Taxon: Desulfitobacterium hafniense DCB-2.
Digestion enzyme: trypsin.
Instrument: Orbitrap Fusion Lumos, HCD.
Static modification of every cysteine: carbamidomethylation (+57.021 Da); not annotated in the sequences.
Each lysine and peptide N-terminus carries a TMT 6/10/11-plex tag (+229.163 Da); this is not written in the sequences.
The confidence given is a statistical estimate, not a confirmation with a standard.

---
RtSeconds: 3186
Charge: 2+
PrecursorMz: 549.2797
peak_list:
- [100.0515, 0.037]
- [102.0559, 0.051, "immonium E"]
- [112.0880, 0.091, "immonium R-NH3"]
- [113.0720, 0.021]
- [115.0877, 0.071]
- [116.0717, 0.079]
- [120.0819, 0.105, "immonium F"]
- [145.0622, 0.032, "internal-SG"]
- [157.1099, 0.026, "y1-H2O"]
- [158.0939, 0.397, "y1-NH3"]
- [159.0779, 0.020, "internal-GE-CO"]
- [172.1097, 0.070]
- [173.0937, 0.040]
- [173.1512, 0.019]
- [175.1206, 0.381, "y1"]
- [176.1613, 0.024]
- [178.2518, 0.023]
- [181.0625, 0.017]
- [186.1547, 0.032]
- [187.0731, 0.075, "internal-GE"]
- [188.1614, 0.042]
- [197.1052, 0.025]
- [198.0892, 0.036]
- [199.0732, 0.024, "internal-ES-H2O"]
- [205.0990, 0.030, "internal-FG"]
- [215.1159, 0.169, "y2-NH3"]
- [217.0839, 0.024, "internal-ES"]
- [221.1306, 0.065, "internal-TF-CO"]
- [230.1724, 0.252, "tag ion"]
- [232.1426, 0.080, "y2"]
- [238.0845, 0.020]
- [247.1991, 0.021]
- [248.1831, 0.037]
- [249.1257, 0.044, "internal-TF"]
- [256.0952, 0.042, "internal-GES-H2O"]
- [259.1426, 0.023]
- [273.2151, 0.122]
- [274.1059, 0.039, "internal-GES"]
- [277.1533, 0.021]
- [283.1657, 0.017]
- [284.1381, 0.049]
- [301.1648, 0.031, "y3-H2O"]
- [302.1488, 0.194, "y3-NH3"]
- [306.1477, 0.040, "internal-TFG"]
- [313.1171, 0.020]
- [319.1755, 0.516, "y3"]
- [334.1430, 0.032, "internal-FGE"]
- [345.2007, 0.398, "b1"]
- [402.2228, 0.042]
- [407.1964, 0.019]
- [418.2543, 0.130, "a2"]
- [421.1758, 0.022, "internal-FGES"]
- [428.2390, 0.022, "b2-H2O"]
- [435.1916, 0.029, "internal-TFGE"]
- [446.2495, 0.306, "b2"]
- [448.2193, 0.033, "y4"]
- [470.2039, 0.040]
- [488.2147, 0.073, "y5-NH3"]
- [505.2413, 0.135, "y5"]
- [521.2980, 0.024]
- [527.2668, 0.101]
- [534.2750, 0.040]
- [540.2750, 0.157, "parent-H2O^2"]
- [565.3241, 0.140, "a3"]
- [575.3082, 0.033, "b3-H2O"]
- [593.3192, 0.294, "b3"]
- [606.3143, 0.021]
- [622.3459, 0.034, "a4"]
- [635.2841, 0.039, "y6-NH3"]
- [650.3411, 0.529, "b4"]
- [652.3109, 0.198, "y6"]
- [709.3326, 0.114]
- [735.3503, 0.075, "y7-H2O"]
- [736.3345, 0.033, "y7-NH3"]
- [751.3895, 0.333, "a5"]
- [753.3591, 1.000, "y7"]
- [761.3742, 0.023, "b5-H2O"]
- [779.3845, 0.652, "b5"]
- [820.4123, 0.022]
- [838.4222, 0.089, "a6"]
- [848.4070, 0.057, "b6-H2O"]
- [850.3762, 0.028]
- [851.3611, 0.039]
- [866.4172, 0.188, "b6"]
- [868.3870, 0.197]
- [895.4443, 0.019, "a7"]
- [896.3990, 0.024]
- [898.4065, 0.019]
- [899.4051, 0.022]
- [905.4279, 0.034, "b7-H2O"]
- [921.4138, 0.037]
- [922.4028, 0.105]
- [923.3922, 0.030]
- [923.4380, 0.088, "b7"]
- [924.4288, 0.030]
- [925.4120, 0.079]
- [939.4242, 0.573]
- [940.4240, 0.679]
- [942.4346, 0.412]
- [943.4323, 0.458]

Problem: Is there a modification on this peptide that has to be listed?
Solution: No, none.

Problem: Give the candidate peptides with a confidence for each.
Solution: DTFGESGR
Probability correct: 99%

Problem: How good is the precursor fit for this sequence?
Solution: The expected m/z is 549.2749, making the error +8.8 ppm.